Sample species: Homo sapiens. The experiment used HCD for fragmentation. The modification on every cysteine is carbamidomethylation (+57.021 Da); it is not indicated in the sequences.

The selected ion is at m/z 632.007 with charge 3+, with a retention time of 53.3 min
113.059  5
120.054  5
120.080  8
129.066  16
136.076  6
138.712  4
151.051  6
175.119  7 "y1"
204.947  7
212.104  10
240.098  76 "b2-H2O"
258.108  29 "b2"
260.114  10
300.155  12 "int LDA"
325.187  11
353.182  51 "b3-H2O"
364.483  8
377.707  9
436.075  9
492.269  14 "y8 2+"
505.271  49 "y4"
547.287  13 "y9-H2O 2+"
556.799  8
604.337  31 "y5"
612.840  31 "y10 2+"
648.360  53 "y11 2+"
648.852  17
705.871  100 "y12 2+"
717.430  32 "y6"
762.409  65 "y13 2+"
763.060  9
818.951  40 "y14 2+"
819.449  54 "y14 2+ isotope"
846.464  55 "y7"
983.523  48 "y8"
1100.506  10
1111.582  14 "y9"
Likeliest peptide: Q[+0.9840]QLLDALQHELVTTQR (prob. 80%); or QQ[+0.9840]LLDALQHELVTTQR (prob. 20%)
Localization is not certain.
Source protein: HAUS augmin-like complex subunit 8 (HAUS8, Q9BT25) | Taxon: Homo sapiens